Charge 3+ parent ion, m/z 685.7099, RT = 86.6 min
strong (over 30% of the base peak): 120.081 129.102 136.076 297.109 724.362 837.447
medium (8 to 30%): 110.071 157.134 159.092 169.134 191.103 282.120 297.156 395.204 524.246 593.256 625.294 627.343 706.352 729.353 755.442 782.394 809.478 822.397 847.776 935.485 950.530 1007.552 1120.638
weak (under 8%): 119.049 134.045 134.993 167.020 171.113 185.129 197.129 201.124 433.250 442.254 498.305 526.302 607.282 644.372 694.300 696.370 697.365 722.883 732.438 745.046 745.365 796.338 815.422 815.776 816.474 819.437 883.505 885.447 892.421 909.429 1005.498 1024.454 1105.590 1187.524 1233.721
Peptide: SGHLETVILGLLKTPAQYD - confident
PTMs: none; Chemical formula: C93H151N23O29; Monoisotopic mass: 2054.1048 Da; Mass error: +1.5 ppm; Intensity explained: 56%; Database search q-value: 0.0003; Neutral mass: 2054.108 Da
Assignments: 110.07 = H immonium | 134.05 = y1 | 136.08 = Y immonium | 171.11 = internal-LG | 201.12 = internal-TV | 282.12 = b3 | 297.11 = y2 | 297.16 = internal-PAQ | 395.20 = b4 | 524.25 = b5 | 593.26 = y5 | 607.28 = b6-H2O | 625.29 = b6 | 694.30 = y6 | 696.37 = a7 | 706.35 = b7-H2O | 724.36 = b7 | 819.44 = b8-H2O | 822.40 = y7 | 837.45 = b8 | 935.49 = y8 | 950.53 = b9 | 1007.55 = b10 | 1105.59 = y10 | 1120.64 = b11 | 1233.72 = b12

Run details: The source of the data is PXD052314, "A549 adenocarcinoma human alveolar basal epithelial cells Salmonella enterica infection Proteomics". Species in the dataset: Escherichia coli and Homo sapiens. Protease treatment was omitted before the peptides were measured. Mass spectrometer Orbitrap Exploris 480, fragmentation HCD.